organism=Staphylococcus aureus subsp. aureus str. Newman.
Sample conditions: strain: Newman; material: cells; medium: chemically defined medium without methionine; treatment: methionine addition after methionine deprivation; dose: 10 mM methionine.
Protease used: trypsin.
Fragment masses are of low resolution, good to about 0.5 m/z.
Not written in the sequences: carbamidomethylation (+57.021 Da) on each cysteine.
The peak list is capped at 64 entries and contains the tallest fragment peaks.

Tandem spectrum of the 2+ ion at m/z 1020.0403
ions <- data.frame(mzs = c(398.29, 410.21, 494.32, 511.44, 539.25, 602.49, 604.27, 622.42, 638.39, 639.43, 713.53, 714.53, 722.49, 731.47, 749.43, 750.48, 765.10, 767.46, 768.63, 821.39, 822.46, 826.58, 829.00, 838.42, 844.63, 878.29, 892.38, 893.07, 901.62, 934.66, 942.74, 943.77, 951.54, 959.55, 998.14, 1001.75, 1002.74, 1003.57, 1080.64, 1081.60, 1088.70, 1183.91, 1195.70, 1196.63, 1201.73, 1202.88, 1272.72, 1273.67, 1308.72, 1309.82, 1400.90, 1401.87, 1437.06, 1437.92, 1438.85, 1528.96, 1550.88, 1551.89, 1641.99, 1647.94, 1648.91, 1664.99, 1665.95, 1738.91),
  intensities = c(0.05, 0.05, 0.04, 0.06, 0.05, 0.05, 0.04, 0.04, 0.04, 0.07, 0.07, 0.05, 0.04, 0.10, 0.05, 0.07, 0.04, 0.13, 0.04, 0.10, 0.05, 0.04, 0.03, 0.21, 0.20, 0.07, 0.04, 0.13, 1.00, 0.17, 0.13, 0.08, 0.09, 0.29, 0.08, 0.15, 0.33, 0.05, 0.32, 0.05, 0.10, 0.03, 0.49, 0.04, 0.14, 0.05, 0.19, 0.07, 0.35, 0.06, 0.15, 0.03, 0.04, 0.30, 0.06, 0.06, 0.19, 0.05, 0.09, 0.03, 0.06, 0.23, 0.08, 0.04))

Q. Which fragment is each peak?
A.
* 398.29 = y3
* 511.44 = y4
* 639.43 = y5
* 767.46 = y6
* 838.42 = y7
* 951.54 = y8
* 1080.64 = y9
* 1195.70 = y10
* 1308.72 = y11
* 1437.92 = y12
* 1550.88 = y13
* 1664.99 = y14
* 901.62 = y15++
* 602.49 = b5
* 731.47 = b6
* 844.63 = b7
* 959.55 = b8
* 1088.70 = b9
* 1201.73 = b10
* 1272.72 = b11
* 1400.90 = b12
* 1528.96 = b13
* 1641.99 = b14
* 494.32 = y4-NH3
* 622.42 = y5-NH3
* 749.43 = y6-H2O
* 750.48 = y6-NH3
* 1647.94 = y14-NH3
* 713.53 = b6-H2O
* 826.58 = b7-H2O
* 1738.91 = b15-NH3
* 821.39 = b14++ or y7-NH3
* 934.66 = y8-NH3 or b16-NH3++
* 768.63 = y6 M+1
* 1081.60 = y9 M+1
* 1196.63 = y10 M+1
* 1202.88 = b10 M+1
* 1273.67 = b11 M+1
* 1309.82 = y11 M+1
* 1401.87 = b12 M+1
* 1438.85 = y12 M+1
* 1551.89 = y13 M+1
* 1665.95 = y14 M+1

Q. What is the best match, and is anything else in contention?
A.
#1 TK[+8.0142]HNLEIDELAQQLNEK[+8.0142]: 99%